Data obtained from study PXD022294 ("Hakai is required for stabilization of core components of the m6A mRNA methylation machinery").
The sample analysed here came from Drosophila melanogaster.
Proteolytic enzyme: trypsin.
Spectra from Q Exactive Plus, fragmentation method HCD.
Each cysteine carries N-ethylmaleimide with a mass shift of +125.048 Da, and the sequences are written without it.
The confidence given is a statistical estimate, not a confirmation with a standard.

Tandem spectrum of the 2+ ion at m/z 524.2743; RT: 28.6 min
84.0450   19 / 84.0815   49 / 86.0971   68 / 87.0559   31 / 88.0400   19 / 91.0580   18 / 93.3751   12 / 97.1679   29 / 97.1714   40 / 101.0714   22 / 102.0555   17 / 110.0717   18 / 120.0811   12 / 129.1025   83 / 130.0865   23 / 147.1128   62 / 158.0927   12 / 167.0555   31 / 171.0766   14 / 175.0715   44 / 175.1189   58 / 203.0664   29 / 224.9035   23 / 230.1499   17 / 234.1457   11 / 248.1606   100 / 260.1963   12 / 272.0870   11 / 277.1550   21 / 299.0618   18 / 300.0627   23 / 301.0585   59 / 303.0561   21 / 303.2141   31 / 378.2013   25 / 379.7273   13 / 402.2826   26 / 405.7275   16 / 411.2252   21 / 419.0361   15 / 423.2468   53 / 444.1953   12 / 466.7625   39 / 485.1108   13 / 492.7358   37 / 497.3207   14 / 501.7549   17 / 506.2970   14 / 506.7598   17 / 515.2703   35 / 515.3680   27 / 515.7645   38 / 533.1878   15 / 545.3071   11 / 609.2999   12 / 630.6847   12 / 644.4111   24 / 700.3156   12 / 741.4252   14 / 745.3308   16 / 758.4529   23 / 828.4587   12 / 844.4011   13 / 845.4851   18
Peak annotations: 84.05 E-H2O immonium, 84.08 K-NH3 immonium, 86.10 L/I immonium, 87.06 N immonium, 88.04 a1, 102.06 E immonium, 158.09 y1-NH3, 175.07 a2, 175.12 y1, 203.07 b2, 272.09 b3-H2O, 303.21 y2, 379.73 y6^2, 402.28 y3, 423.25 y7^2, 466.76 y8^2, 515.27 parent-H2O^2, 515.37 y4, 515.76 parent-NH3^2, 533.19 b5, 644.41 y5, 741.43 y6-NH3, 745.33 b7, 758.45 y6, 828.46 y7-NH3, 845.49 y7
Shortlist:
- DSSNELVKR [almost certain]
Backbone bonds with an ion: 8 of 8
Precursor neutral mass: 1046.534 Da